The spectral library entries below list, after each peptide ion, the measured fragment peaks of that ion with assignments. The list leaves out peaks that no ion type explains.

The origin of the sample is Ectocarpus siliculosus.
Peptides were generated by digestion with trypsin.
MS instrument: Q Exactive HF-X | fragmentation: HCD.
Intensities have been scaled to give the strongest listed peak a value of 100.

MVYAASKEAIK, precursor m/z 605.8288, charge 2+
84.081	38 imm(K-NH3)
86.097	48 imm(L/I)
102.055	12 imm(E)
104.053	13 imm(M)
129.103	84 y1-H2O
130.087	30 y1-NH3
136.076	39 imm(Y)
147.113	59 y1
203.122	100 a2
231.117	49 b2
394.181	11 b3
490.777	33 y9^2
540.307	10 y10^2
675.407	17 y6
746.445	25 y7
817.481	27 y8
980.543	48 y9
Posterior probability: 0.99

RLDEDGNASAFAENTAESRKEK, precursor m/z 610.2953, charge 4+
385.218	13 b3
471.206	13 b9-NH3^2
514.258	25 b4
531.776	14 y9^2
596.304	31 y10^2
601.294	24 a5
629.291	36 b5
631.824	62 y11^2
686.317	45 b6
696.341	15 y12-H2O^2
705.355	100 y12^2
740.873	53 y13^2
784.391	67 y14^2
800.355	82 b7
847.457	13 y7
871.386	21 b8
1062.545	16 y9
Posterior probability: 0.99

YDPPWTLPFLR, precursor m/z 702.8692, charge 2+
120.081	16 imm(F)
136.075	13 imm(Y)
159.092	4 imm(W)
175.119	7 y1
185.091	4 int DP-CO
195.113	3 int PP
211.144	2 int LP
213.086	3 int DP
215.139	3 int TL
251.102	3 a2
256.145	2 int PW-CO
279.099	3 b2
284.139	4 int PW
381.192	2 int PPW
385.186	3 int PWT
506.294	4 y8-H2O^2
515.295	18 y8^2
532.325	10 y4
554.814	2 y9-H2O^2
563.823	100 y9^2
645.414	3 y5
746.456	15 y6
932.540	10 y7
1029.584	18 y8
1126.634	4 y9
Posterior probability: 0.99